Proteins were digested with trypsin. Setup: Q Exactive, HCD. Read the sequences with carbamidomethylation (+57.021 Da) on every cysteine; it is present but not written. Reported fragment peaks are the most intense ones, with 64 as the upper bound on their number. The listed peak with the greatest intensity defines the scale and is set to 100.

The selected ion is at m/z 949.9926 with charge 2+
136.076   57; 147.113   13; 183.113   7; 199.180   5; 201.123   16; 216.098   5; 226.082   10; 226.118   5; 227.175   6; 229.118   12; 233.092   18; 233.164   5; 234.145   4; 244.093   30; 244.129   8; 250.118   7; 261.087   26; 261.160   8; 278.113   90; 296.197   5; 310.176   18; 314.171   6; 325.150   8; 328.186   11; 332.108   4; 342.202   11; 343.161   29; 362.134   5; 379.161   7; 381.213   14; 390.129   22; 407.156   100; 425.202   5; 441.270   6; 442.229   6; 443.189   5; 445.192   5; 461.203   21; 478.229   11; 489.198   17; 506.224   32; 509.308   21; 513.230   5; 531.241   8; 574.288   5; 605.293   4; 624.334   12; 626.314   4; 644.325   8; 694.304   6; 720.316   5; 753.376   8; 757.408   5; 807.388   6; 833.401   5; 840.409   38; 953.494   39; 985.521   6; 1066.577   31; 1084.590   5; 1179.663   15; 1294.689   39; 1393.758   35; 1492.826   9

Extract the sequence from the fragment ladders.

The precursor is at m/z 949.9926, its charge is 2+, and its neutral mass is 1897.971 Da.

y series from the C-terminal end, starting value H2O + H+ (19.018):
y1 147.113: +128.095 = K
y2 310.176: +163.063 = Y
y3 381.213: +71.037 = A
y4 509.308: +128.095 = K
y5 624.334: +115.026 = D
y6 753.376: +129.042 = E
y7 840.409: +87.033 = S
y8 953.494: +113.085 = L/I
y9 1066.577: +113.083 = L/I
y10 1179.663: +113.086 = L/I
y11 1294.689: +115.026 = D
y12 1393.758: +99.069 = V
y13 1492.826: +99.068 = V
From the end of the y ladder to the whole peptide (MH+): 406.15 = an unassigned stretch

The b series goes from the N-terminus, and its starting value is a proton (1.007):
b2 278.113: +277.106 = a gap that may be N + Y (this step gives no order)
b3 407.156: +129.043 = E
b4 506.224: +99.068 = V
b5 605.293: +99.069 = V
b6 720.316: +115.023 = D
b7 833.401: +113.085 = L/I

These singly charged ions give only part of the sequence: [277.106 Da]EVVDLLLSEDKAYK. I and L are not distinguished.

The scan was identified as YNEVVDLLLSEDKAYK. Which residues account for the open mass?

277.106 Da is YN, whose residues add up to 277.106.
Peptide mass: 1897.967 Da (calculated).

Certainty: very high
Identified fragments:
136.076: imm. Y
147.113: y1
183.113: internal-LS-H2O
199.180: internal-LL-CO
201.123: internal-LS
216.098: internal-NE-CO
226.082: internal-NE-H2O
227.175: internal-LL
229.118: internal-EV
244.093: internal-NE
244.129: internal-DK
250.118: a2
261.087: b2-NH3
278.113: b2
310.176: y2
314.171: internal-VVD
325.150: internal-NEV-H2O
328.186: internal-EVV
332.108: internal-SED
342.202: internal-DLL
343.161: internal-NEV
379.161: a3
381.213: y3
390.129: b3-NH3
407.156: b3
441.270: internal-VDLL
442.229: internal-NEVV
445.192: internal-LSED
478.229: a4
489.198: b4-NH3
506.224: b4
509.308: y4
605.293: b5
624.334: y5
720.316: b6
753.376: y6
833.401: b7
840.409: y7
953.494: y8
1066.577: y9
1179.663: y10
1294.689: y11
1393.758: y12
1492.826: y13